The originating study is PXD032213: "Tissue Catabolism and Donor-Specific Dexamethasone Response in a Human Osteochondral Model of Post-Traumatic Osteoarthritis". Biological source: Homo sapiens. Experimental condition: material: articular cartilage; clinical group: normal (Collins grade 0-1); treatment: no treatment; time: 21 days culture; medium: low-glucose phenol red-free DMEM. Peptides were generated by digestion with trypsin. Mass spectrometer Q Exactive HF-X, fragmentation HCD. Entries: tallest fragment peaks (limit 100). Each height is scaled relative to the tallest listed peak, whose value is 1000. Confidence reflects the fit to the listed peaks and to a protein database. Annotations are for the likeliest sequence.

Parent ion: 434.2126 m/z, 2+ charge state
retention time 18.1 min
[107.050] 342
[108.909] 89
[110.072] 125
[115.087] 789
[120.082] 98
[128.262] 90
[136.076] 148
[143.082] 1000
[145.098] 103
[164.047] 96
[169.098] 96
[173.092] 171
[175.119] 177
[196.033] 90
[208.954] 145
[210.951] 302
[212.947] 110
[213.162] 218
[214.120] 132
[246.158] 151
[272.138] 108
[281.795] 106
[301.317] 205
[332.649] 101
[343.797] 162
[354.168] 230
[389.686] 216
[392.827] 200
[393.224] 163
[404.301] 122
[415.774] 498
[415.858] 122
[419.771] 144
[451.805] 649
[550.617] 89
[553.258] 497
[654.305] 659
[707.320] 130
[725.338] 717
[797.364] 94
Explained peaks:
y_1	175.119
y_2	246.158
y_3	393.224
y_4	553.258
y_5	654.305
y_6	725.338
b_2	143.082
b_3	214.120
y_6-H2O²⁺	354.168
y_7-H2O²⁺	389.686
a_2	115.087
int AT-CO	145.098
int AT	173.092
F immonium	120.082
First choice: AAATC(+57.02)FAR
Confidence: almost certain
Elemental formula: C36H58N12O11S; Cleavages seen: 6 of 7; Protein: Phospholipase A2, membrane associated (PLA2G2A, P14555); Protein positions: 113-120; Observed mass: 866.411 Da; Order not shown by the fragments: none